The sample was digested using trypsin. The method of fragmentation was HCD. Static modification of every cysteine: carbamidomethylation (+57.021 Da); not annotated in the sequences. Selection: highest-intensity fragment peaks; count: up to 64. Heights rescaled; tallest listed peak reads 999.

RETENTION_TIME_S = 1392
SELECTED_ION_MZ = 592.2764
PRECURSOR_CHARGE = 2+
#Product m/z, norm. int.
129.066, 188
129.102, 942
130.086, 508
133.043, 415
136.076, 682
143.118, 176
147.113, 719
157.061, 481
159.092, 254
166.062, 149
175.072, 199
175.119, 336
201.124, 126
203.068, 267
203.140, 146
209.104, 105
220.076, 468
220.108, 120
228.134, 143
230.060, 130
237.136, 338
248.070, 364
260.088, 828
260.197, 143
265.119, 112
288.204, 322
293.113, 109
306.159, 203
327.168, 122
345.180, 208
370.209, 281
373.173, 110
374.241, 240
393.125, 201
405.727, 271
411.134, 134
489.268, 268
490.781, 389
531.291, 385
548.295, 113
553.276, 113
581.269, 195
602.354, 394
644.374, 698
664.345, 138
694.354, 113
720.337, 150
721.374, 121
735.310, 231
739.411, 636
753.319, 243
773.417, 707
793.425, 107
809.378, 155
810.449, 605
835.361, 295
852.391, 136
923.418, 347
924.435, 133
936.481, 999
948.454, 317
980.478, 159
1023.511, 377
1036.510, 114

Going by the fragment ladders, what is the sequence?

The neutral mass calculated from the precursor m/z 592.2764 and charge 2+ is 1182.538 Da.

The y ladder begins at 19.018 (water plus a proton) and is read from the C-terminus:
y1 175.119: +156.101 = R
y2 288.204: +113.085 = L/I
y4 531.291: +243.087 = a gap that could be D + Q, or E + N, or G + W
y5 644.374: +113.083 = L/I
y6 773.417: +129.043 = E
y7 936.481: +163.064 = Y
y8 1023.511: +87.030 = S
Whole peptide (MH+) minus the last y ion: 160.03 = C(+57.02)

b series (read from the N-terminus; start 1.007, a proton):
b2 248.070: +247.063 = a gap that could be C(+57.02) + S
b3 411.134: +163.064 = Y

So far the sequence reads CSYEL[243.087]LR, with masses in place of the unread parts. Mass does not tell L from I, so L stands for either.

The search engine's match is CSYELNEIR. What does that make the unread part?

- NE: calculated 243.086, observed 243.087
Whole peptide: calculated 1182.534 Da, measured 1182.538.

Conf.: very strong, 99%
Assigned peaks: 175.119 = y1 | 288.204 = y2 | 531.291 = y4 | 644.374 = y5 | 773.417 = y6 | 936.481 = y7 | 1023.511 = y8 | 248.070 = b2 | 411.134 = b3 | 230.060 = b2-H2O | 393.125 = b3-H2O | 133.043 = a1 | 220.076 = a2 | 136.076 = imm Y